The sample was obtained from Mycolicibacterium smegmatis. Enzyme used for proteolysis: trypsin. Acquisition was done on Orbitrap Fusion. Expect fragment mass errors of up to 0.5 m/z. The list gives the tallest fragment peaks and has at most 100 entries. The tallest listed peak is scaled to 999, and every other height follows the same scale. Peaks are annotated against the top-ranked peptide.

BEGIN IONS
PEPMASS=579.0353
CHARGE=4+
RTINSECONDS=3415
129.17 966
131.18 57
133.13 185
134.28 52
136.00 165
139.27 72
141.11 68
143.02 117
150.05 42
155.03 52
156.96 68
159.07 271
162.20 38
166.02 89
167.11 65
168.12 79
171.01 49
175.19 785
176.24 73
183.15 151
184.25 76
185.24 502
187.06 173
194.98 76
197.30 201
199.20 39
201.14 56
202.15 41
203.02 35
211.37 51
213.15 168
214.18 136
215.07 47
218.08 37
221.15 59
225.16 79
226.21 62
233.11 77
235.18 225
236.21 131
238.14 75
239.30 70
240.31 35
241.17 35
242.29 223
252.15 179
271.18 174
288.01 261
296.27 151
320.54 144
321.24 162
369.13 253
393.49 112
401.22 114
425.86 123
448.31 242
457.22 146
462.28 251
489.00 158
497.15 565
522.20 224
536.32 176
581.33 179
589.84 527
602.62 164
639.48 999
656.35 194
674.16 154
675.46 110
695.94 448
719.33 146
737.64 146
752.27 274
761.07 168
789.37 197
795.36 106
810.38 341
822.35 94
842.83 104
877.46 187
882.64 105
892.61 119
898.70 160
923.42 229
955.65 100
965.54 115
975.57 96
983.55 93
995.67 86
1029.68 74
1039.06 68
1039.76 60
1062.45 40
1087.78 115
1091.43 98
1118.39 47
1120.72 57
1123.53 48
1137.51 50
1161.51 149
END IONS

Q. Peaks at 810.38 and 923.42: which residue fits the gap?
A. The residue mass of leucine or isoleucine (L/I) is 113.08, which matches the gap of 113.04.

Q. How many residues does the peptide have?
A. Length: 20 residues.

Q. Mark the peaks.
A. 129.17 is b2, 136.00 is immonium Y, 159.07 is immonium W, 175.19 is y1, 462.28 is b9++, 497.15 is y7++, 536.32 is y4, 589.84 is y9++, 639.48 is y10++, 675.46 is y5-NH3, 695.94 is y11++, 789.37 is y6-NH3, 810.38 is b8, 923.42 is b9, 975.57 is y7-NH3, 1161.51 is y9-NH3

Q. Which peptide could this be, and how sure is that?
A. {"GAPHTADC[+57.0215]LLVADWNRPYTR": "99%"}

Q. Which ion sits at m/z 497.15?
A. You are looking at y7++ at m/z 497.15, which corresponds to the last 7 residues (WNRPYTR), charge 2+.